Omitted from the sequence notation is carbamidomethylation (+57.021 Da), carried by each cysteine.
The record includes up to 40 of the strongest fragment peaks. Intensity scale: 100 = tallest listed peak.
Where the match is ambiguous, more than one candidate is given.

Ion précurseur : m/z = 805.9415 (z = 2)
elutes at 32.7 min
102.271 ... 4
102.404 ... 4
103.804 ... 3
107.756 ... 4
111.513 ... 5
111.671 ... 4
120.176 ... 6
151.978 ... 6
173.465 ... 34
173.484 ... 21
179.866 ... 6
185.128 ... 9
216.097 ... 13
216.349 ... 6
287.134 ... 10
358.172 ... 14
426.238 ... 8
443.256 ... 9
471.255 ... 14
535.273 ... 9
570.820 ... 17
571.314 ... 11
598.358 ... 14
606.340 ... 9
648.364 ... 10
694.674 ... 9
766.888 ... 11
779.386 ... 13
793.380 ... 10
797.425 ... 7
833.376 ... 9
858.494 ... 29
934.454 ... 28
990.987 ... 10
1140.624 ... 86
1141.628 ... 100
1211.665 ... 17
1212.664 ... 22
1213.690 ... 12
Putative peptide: LASQAPNAPILGTTEK (prob. 0.90)
Calculated monoisotopic mass: 1609.8675 Da; Mass error: +0.6 ppm; Explained intensity: 58%; Bonds covered: 6 of 15; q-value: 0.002; Protein: Translation elongation factor EF-1 gamma subunit (SJAG_02017, B6JZH7); Protein positions: 73-88; Protein's organism: Schizosaccharomyces japonicus; Neutral mass: 1609.868 Da; Order not shown by the fragments: L1-A2, S3-Q4, P6-A8, P9-I10, G12-K16
Peak assignments: y11 M+1 (1141.628), y11 (1140.624), y8 (858.494), y12 M+1 (1212.664), y12 (1211.665), y11(2+) (570.820), int ASQA (358.172), b5 (471.255), y6 (648.364), int ASQ (287.134), y5 (535.273), y12(2+) (606.340), b2 (185.128), parent-17(2+) (797.425)

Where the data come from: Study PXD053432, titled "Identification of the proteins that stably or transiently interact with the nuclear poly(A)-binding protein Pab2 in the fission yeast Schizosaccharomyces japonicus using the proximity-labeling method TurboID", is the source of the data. Sample source (organism): Schizosaccharomyces japonicus. The sample: material: vegetative cells; genotype: parental strain (untagged); treatment: no bait (parental control); extract: streptavidin enrichment of biotinylated proteins. The protease used was trypsin. The spectra come from Orbitrap Fusion, and fragmentation was by HCD.